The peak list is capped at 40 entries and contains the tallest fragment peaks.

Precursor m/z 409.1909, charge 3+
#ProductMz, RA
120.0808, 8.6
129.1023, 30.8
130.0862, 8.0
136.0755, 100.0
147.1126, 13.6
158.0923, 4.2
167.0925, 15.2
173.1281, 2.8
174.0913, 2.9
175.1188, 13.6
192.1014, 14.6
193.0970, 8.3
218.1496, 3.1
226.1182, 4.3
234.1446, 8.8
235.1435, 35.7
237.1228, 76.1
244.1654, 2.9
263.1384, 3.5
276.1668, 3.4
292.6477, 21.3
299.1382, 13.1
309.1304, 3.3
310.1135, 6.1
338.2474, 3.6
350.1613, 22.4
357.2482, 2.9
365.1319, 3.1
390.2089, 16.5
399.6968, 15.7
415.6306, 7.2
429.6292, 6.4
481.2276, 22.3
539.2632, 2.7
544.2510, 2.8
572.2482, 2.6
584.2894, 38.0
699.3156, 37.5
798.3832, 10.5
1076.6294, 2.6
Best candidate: TYYVDH(+57.02)NTR [fairly confident, 90%]
Calculated monoisotopic mass: 1224.5523 Da | Error: -1.2 ppm | Share of listed intensity explained: 72% | Bonds covered: 7 of 8 | Protein: E3 ubiquitin-protein ligase RSP5 (RSP5, P39940) | Location: 245-253 | Species: Saccharomyces cerevisiae | Order not fixed by the main ion series: T1-Y2
Assigned peaks: 136.08: imm. Y, 237.12: a2+, 584.29: y4+, 699.32: y5+, 235.14: internal-YV-CO, 350.16: y5++, 481.23: y7++, 292.65: y4++, 390.21: y3+, 399.70: y6++, 175.12: y1+, 798.38: y6+, 310.11: internal-DH(+57.02), 158.09: y1-NH3+, 263.14: internal-YV, 276.17: y2+, 309.13: internal-H(+57.02)N, 572.25: internal-YVDH(+57.02)

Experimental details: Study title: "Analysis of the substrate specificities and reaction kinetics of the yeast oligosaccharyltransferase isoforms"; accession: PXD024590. This one is from Saccharomyces cerevisiae. Experimental condition: strain: BY4742 derivative; material: purified oligosaccharyltransferase complex; genotype: OST3 complex only (ost6 deletion, OST3 overexpression, OST4-1D4 tag); extract: tryptic peptides, EndoH deglycosylated. Digestion protease: trypsin. MS instrument: Q Exactive | fragmentation: HCD.